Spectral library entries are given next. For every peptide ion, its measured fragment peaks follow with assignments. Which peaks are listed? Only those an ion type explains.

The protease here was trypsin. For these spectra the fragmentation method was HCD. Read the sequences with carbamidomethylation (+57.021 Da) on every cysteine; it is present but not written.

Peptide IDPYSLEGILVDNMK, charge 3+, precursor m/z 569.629
129.102 36 y1-H2O
136.076 89 immonium Y
147.113 22 y1
201.124 67 a2
229.119 24 b2
261.123 29 y2-NH3
278.153 18 y2
330.145 21 internal PYS-H2O
348.157 32 internal PYS
392.195 33 y3
507.224 62 y4
606.296 86 y5
719.373 100 y6
889.481 25 y8
Assignment confidence: 99%

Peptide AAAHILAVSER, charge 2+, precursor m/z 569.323
84.045 15 immonium E-H2O
86.097 63 immonium L/I
102.056 21 immonium E
110.072 100 immonium H
112.087 4 immonium R-NH3
115.087 10 a2
143.082 18 b2
158.093 5 y1-NH3
175.119 41 y1
181.108 9 internal AH-CO
209.104 24 internal AH
214.119 4 b3
223.155 25 internal HI-CO
251.150 16 internal HI
280.141 8 internal AAH
287.135 4 y2-NH3
322.188 8 internal AHI
323.183 37 a4
351.177 58 b4
374.169 10 y3-NH3
391.195 6 y3
436.268 13 a5
462.767 30 y8 2+
464.264 18 b5
490.262 10 y4
498.285 10 y9 2+
533.805 6 y10 2+
561.301 33 y5
577.343 5 b6
674.383 98 y6
787.467 72 y7
924.523 11 y8
995.564 4 y9
Assignment confidence: 99%